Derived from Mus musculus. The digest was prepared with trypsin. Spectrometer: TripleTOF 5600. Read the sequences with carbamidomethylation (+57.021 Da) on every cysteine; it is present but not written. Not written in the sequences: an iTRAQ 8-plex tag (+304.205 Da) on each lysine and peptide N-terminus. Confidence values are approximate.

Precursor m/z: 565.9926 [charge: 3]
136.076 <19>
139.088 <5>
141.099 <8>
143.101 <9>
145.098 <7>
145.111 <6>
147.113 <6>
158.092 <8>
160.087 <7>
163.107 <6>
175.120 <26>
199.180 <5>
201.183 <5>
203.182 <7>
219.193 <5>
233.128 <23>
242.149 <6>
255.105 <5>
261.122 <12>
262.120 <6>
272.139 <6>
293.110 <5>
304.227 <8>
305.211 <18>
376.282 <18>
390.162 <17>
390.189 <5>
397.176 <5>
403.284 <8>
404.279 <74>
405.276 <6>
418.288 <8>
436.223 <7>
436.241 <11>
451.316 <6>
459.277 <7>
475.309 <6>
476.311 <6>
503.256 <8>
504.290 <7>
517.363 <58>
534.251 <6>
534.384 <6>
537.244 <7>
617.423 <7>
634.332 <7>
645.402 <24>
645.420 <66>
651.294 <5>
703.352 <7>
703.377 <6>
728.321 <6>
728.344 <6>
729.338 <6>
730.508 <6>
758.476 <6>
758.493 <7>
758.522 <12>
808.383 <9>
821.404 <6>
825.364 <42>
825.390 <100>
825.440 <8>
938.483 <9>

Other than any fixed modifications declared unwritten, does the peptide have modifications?
No, nothing to report.

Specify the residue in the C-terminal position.
Arginine, symbol R.

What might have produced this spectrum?
VLQIIPYEFNR
Certainty: 0.99

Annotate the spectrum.
Imm-Y 136.076
y1-NH3 158.092
y1 175.120
int(PY-CO) 233.128
int(LQ) 242.149
int(PY) 261.122
int(FN) 262.120
y2-NH3 272.139
intact tag 305.211
a1 376.282
b1 404.279
y3 436.223
b2 517.363
a3 617.423
b3 645.420
y5 728.344
b4 758.522
y6 825.390
y7 938.483

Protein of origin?
Receptor-type tyrosine-protein phosphatase alpha (Ptpra, P18052), residues 591 to 601.

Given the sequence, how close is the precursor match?
Calculated m/z 565.9960 implies an error of -6.1 ppm.

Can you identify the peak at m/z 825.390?
m/z 825.390 is assigned as y6, that is, the last 6 residues (PYEFNR), charge 1+.

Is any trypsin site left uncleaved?
None.